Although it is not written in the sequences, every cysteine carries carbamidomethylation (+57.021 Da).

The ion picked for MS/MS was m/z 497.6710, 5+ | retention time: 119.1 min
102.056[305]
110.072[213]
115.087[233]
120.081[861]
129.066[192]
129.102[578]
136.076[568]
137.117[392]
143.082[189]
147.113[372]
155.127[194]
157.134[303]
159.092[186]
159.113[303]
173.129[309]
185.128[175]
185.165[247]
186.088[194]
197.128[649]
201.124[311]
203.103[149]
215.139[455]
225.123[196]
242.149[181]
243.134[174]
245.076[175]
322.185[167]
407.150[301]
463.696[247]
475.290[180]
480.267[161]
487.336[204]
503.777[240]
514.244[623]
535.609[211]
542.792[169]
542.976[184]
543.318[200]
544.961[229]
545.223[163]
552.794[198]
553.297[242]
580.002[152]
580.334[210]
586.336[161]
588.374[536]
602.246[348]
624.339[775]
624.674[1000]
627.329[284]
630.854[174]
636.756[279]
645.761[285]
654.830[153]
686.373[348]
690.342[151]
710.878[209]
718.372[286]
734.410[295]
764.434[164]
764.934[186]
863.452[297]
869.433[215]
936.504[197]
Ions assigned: 147.113: y1 +K, 764.434: y12^2, 624.339: y15^3 +DEV, 686.373: y17^3 +SV, 243.134: b2 +EI, 129.102: y1-H2O, 225.123: b2-H2O, 102.056: a1, 215.139: a2, 110.072: immonium H, 120.081: immonium F, 624.674: y15^3 isotope, 764.934: y12^2 isotope
Top hit: EIGQSVDEVEKLIKRHEAFEK
Confidence: good, 90%
Mods: none
Molecular formula: C109H178N30O36
Error: +6.7 ppm
Explained intensity: 30%

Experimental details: Source organism: Homo sapiens. The proteins were cleaved with trypsin. Precursors were fragmented using HCD.